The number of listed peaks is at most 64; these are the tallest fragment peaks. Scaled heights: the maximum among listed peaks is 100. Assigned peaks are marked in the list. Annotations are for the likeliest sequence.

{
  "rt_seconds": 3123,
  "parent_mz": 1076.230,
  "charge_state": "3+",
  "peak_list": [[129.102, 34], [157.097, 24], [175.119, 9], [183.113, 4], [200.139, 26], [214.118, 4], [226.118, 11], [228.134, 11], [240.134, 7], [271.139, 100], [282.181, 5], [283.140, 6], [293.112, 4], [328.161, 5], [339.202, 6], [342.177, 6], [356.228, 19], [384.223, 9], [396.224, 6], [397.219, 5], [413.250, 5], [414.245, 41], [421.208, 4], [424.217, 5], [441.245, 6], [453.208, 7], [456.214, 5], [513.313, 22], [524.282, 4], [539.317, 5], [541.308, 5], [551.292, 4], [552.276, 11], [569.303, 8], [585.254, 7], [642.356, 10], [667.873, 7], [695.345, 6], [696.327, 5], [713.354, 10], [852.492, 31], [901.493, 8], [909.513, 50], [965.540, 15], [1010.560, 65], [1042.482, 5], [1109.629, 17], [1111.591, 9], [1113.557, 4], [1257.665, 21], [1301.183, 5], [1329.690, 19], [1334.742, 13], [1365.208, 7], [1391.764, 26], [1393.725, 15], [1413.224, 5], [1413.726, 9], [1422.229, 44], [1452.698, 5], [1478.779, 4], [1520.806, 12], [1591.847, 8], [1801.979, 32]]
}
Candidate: unknown

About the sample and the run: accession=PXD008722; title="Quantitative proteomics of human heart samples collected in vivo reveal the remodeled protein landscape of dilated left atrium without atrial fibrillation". Material from Homo sapiens was analysed. The enzyme used for digestion was trypsin. Measured on Q Exactive (HCD).